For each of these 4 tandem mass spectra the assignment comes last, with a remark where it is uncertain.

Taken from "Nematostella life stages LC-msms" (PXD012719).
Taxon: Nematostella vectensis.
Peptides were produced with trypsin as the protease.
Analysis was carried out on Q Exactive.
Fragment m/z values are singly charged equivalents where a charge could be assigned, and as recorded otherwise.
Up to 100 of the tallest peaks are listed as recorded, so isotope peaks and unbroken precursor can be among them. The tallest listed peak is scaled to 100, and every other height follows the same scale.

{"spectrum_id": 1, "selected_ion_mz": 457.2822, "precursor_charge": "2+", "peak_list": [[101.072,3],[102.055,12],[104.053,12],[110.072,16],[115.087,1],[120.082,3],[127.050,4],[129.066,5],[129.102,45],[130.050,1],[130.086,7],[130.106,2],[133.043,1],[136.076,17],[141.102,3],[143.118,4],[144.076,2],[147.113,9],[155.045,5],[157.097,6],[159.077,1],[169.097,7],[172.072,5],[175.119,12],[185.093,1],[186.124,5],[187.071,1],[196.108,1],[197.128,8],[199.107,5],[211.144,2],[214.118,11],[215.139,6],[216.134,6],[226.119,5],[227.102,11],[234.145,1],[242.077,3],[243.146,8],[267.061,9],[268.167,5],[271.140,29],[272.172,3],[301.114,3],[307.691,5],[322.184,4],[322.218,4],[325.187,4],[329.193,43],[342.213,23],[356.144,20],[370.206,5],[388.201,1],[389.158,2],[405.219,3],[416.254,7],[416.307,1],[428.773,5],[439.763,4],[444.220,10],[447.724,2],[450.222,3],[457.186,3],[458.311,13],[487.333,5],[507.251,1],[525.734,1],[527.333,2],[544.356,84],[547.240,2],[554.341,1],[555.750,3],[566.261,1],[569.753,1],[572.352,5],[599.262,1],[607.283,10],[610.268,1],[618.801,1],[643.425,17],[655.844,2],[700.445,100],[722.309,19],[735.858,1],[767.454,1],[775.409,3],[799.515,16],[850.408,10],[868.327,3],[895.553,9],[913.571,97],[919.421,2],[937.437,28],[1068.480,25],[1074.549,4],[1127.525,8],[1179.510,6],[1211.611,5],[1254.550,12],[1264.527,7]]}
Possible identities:
* GGVGVGALRK | 98%
Precursor error: -0.7 ppm
Intensity explained: 39%
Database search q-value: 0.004
Precursor neutral mass: 912.550 Da
Explained peaks:
129.102 y_1-H2O
130.086 y_1-NH3
130.106 y_1-H2O M+1
147.113 y_1
186.124 a_3
196.108 b_3-H2O
214.118 b_3
243.146 a_4
271.140 b_4
322.218 y_6^2
342.213 y_7-NH3^2
370.206 b_5
428.773 y_9^2
487.333 y_4
527.333 y_5-NH3
544.356 y_5
643.425 y_6
700.445 y_7
767.454 b_9
799.515 y_8

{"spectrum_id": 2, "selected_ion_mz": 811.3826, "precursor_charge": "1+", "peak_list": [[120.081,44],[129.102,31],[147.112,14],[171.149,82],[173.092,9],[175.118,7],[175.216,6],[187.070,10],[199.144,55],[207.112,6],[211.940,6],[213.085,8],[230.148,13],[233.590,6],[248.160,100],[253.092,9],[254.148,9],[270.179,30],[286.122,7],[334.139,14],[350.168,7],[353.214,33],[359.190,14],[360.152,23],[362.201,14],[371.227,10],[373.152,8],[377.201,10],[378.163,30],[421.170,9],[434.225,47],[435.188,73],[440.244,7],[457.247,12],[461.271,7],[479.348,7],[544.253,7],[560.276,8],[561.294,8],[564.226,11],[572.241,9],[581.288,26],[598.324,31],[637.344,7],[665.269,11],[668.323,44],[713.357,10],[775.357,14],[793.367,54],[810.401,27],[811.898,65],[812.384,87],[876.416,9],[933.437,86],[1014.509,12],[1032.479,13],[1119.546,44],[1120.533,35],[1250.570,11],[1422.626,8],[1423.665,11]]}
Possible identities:
* [+42.0106]-TSFGETK | 98%
Precursor error: -0.8 ppm
Intensity explained: 39%
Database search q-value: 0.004
Precursor neutral mass: 810.375 Da
Explained peaks:
120.081 imm(F)
129.102 y_1-H2O
147.112 y_1
230.148 y_2-H2O
248.160 y_2
334.139 int. FGE
350.168 a_3
359.190 y_3-H2O
377.201 y_3
378.163 b_3
421.170 int. SFGE
434.225 y_4
435.188 b_4
564.226 b_5
581.288 y_5
665.269 b_6
668.323 y_6
793.367 prec-H2O

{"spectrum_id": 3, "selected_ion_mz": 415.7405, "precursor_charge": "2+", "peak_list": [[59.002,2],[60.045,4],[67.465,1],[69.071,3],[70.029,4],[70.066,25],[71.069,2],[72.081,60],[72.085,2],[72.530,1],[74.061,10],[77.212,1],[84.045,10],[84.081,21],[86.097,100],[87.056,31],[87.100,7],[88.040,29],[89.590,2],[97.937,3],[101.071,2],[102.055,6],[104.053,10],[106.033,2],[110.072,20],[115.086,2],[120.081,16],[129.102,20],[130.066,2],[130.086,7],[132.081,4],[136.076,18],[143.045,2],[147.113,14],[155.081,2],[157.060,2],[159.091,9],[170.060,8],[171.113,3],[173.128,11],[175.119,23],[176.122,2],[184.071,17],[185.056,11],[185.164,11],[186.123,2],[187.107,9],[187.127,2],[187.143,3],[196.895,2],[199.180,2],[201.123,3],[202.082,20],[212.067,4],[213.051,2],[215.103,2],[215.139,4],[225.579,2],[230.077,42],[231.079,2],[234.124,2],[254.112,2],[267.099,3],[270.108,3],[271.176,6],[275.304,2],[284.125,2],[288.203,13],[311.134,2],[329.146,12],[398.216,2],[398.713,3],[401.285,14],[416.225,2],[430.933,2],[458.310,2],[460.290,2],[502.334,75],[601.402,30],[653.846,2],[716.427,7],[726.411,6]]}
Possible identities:
* NDVTLLR | 95%
Precursor error: +0.8 ppm
Intensity explained: 63%
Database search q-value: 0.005
Precursor neutral mass: 829.466 Da
Explained peaks:
72.081 imm(V)
74.061 imm(T)
86.097 imm(L/I)
87.056 a_1
87.100 imm(L/I) M+1
88.040 imm(D)
173.128 int. VT-CO
175.119 y_1
176.122 y_1 M+1
187.107 int. DV-CO
187.143 int. TL-CO
201.123 int. VT
202.082 a_2
212.067 b_2-H2O
213.051 b_2-NH3
215.103 int. DV
215.139 int. TL
230.077 b_2
231.079 b_2 M+1
271.176 y_2-NH3
288.203 y_2
311.134 b_3-H2O
329.146 b_3
401.285 y_3
502.334 y_4
601.402 y_5
716.427 y_6

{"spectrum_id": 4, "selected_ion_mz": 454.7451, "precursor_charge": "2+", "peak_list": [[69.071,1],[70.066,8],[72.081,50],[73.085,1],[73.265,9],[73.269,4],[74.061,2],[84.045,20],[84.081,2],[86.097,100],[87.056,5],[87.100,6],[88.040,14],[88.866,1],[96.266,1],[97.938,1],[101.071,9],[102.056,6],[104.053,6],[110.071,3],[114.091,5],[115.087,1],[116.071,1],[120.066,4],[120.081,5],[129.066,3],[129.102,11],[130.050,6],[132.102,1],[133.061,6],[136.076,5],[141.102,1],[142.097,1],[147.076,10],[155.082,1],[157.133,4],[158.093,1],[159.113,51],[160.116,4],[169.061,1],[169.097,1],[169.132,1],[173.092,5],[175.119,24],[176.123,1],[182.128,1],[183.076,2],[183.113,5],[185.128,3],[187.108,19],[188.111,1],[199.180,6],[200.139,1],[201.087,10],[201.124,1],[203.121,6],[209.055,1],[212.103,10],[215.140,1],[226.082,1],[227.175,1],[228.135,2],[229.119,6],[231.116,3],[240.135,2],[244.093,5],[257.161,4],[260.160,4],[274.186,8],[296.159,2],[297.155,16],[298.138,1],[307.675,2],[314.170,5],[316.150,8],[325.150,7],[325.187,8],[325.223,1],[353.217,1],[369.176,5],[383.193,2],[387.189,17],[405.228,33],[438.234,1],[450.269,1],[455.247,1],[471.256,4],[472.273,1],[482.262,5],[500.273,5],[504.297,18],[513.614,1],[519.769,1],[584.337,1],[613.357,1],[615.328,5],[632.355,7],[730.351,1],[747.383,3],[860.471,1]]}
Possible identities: no peptide assigned
Precursor neutral mass: 907.476 Da